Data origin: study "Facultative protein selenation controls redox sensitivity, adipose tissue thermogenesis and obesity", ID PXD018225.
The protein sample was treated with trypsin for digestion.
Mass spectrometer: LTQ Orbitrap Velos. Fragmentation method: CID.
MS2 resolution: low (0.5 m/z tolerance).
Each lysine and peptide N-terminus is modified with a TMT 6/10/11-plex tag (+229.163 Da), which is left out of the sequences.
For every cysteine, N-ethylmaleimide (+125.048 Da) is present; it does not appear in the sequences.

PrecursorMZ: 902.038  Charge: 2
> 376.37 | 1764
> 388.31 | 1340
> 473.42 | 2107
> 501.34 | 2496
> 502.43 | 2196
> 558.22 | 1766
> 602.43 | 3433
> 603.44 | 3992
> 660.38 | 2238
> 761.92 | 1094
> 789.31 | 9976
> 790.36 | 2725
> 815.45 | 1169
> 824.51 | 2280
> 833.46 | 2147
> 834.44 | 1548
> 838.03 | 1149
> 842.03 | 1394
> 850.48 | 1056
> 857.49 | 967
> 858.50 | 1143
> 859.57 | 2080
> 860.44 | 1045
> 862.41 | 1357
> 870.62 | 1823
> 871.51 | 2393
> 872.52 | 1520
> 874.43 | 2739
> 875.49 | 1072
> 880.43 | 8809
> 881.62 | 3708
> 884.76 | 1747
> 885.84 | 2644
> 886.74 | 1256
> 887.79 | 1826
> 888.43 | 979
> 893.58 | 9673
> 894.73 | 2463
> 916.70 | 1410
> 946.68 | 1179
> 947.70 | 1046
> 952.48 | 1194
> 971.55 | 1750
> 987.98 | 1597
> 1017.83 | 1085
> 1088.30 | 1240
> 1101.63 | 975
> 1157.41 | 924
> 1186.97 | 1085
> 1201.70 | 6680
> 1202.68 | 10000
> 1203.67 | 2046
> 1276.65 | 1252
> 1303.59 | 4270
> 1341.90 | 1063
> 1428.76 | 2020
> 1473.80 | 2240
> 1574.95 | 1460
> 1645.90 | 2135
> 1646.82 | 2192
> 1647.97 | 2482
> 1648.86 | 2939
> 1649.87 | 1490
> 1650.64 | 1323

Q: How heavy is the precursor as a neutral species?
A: Mass (neutral) 1802.061 Da, computed as (m/z − 1.00728) × 2.

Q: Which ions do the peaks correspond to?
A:
376.37,y1
388.31,b2
473.42,a3
501.34,b3
602.43,b4
603.44,y3
833.46,y5
857.49,b7
946.68,y6
1201.70,y9

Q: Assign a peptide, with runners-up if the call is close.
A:
* TGLTPSAITENLK (99%)

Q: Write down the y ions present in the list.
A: y1, y3, y5, y6 and y9.

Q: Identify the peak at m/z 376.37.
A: m/z 376.37, ion y1, the last residue (K), charge 1+.

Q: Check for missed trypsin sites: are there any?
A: No missed sites.